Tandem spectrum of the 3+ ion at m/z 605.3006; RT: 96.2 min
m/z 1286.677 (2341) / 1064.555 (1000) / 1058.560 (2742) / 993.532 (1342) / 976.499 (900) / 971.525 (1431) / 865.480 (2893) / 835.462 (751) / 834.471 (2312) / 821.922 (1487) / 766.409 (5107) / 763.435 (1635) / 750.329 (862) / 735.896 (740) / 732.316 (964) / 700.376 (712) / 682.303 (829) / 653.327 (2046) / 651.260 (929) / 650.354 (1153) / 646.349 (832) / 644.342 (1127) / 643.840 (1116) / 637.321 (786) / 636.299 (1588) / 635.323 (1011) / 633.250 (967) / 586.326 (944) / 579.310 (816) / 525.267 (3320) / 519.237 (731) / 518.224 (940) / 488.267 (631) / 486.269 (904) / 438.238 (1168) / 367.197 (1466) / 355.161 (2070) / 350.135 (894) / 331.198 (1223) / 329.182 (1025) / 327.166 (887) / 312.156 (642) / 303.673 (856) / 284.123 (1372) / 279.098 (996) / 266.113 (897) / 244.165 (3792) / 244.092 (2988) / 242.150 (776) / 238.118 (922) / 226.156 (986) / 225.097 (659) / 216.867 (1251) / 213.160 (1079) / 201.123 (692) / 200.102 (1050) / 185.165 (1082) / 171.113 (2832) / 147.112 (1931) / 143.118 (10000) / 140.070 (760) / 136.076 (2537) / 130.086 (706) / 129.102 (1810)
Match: ETAAYDVAQVLQSAGYK (90%)
PTMs: none | Calculated mass: 1812.8894 Da | Matched intensity: 39% | Bond coverage: 10 of 16 | Measured neutral mass: 1812.880 Da | Order not shown by the fragments: E1-D6, G15-Y16
Marked peaks: {"129.102": "y1-18", "130.086": "y1-17", "136.076": "immonium Y", "147.112": "y1", "284.123": "b3-18", "327.166": "y6^2", "329.182": "int LQS", "350.135": "int AYD", "355.161": "b4-18", "367.197": "y3", "438.238": "y4", "488.267": "y9-18^2", "518.224": "b5-18", "525.267": "y5", "633.250": "b6-18", "636.299": "y6-17", "651.260": "b6", "653.327": "y6", "732.316": "b7-18", "750.329": "b7", "766.409": "y7", "865.480": "y8", "976.499": "y9-17", "993.532": "y9"}
Likely also present: AVGDALDLSHALAFTSPK (3+), giving b2 171.113, y2 244.165, y3 331.198, y5 579.310, y6 650.354, y7 763.435, y8 834.471, y9 971.525, y10 1058.560, y12 1286.677

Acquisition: Biological source: Streptococcus mutans serotype C. enzyme=trypsin. Measured on Q Exactive HF.